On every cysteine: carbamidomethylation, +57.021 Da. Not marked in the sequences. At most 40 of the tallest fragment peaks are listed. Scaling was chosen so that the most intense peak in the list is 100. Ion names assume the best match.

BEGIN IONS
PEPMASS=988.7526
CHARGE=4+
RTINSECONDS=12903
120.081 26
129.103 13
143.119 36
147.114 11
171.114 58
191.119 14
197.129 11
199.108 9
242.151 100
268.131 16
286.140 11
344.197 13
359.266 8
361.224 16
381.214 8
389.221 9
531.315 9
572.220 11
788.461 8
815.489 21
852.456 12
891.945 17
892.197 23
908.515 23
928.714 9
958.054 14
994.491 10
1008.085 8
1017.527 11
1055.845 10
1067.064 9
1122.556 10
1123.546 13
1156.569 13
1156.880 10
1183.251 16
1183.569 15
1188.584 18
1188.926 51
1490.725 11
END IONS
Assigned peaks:
m/z 147.114: y1
m/z 359.266: y3
m/z 531.315: y5
m/z 788.461: y7
m/z 1055.845: y27^3
m/z 1122.556: y29^3
m/z 1188.584: y31^3
m/z 171.114: b2
m/z 242.151: b3
m/z 389.221: b4
m/z 129.103: y1-H2O
m/z 1156.569: b21-H2O^2
m/z 143.119: a2
m/z 361.224: a4
m/z 199.108: int PT
m/z 268.131: int PTS-H2O
m/z 286.140: int PTS
m/z 120.081: immonium F
m/z 1188.926: y31^3+i
Matches:
1. GIAFPTSISVNNCVCHFSPLKSDQDYILKEGDLVK 90%
Chemical formula: C175H275N45O55S2
Precursor mass error: +6.7 ppm
Explained intensity: 60%
Backbone bonds with an ion: 9 of 34
Observed mass: 3950.981 Da
Residues whose order the peaks leave open: G1-I2, P5-T6, S7-I8, S9-L28, K29-E30, G31-D32, L33-V34

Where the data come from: Taxon: Homo sapiens. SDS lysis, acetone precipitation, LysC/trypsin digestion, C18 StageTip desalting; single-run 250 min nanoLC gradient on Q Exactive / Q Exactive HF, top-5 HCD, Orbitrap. Recorded for this sample: material: cell line; strain: OVCA433. Peptides were generated by digestion with trypsin. Fragmentation technique: HCD.